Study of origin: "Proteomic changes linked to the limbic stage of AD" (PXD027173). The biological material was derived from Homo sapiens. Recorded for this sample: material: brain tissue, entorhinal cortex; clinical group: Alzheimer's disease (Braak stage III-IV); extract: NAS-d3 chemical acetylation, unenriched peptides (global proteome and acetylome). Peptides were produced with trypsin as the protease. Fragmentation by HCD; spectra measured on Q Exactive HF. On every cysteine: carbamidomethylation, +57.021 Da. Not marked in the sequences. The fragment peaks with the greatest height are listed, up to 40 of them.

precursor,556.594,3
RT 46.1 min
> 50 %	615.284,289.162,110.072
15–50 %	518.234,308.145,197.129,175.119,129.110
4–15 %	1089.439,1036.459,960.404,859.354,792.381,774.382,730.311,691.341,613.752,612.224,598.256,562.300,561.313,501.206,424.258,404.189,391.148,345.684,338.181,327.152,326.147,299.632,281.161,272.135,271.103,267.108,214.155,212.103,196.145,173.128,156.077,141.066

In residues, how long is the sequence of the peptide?
14 amino acid residues.

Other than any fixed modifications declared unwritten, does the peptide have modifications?
The answer is no.

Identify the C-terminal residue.
Arginine, symbol R.

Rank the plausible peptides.
QLSIHETEDPNDNR
Estimated confidence: 99%

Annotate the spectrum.
y5 615.28
y2 289.16
imm. H 110.07
y4 518.23
y5(2+) 308.15
y1 175.12
b4-H2O 424.26
a2 214.16
b6-NH3 691.34
b9-NH3 1036.46
b5-NH3 562.30
y5-NH3 598.26
b5-H2O(2+) 281.16
y8 960.40
y3 404.19
int(HE) 267.11
b6-H2O(2+) 345.68
y5-NH3(2+) 299.63
y6 730.31
y2-NH3 272.14
b7-NH3 792.38
y7 859.35
int(PN) 212.10
y10(2+) 613.75
b5-H2O 561.31
y9 1089.44
int(SIH) 338.18
y4-NH3 501.21

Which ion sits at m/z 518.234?
The peak at m/z 518.234 comes from y4, that is, the last 4 residues (NDNR), charge 1+.

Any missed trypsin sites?
No missed sites.

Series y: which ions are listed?
y1, y2, y3, y4, y5, y6, y7, y8, y9 and y10.

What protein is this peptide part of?
Sodium/potassium-transporting ATPase subunit alpha-3 (ATP1A3, P13637), residues 479 to 492.